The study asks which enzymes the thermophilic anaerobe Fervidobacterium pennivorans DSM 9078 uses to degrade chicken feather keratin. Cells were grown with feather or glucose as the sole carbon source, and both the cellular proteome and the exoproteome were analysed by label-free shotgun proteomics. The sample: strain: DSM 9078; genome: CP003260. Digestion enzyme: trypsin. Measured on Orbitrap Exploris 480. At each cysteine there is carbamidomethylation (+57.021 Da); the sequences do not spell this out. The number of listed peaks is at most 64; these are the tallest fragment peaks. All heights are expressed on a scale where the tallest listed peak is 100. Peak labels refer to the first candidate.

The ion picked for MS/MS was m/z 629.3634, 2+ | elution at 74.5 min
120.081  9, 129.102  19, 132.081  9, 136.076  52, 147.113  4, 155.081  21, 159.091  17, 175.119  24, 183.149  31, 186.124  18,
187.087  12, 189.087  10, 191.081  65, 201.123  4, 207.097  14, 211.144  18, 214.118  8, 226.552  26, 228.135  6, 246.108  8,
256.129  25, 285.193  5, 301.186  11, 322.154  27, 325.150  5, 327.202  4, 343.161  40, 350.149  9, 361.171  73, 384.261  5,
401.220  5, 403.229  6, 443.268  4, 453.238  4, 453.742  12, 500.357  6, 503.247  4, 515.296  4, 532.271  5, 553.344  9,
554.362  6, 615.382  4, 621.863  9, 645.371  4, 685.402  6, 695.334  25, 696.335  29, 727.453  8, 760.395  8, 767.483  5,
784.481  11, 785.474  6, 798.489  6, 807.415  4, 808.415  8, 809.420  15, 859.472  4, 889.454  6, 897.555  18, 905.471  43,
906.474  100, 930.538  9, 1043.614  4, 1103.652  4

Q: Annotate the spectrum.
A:
* 186.124 = b2
* 189.087 = y2-H2O
* 207.097 = y2
* 246.108 = y3-H2O
* 256.129 = int. PGT
* 285.193 = b3
* 343.161 = y4-H2O
* 361.171 = y4
* 384.261 = b4
* 401.220 = int. MLVG
* 443.268 = int. VVML
* 515.296 = b5
* 727.453 = b7
* 784.481 = b8
* 897.555 = b9

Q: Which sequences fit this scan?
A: GKVVMLVGIPGTS
ID confidence: very high, 99%

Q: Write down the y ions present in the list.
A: y2 and y4.

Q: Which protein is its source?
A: Monosaccharide ABC transporter substrate-binding protein, CUT2 family (Ferpe_0154, H9U9W4), residues 142 to 154.

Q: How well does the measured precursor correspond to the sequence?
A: The calculated m/z equals 629.3654; accordingly, the error equals -3.2 ppm.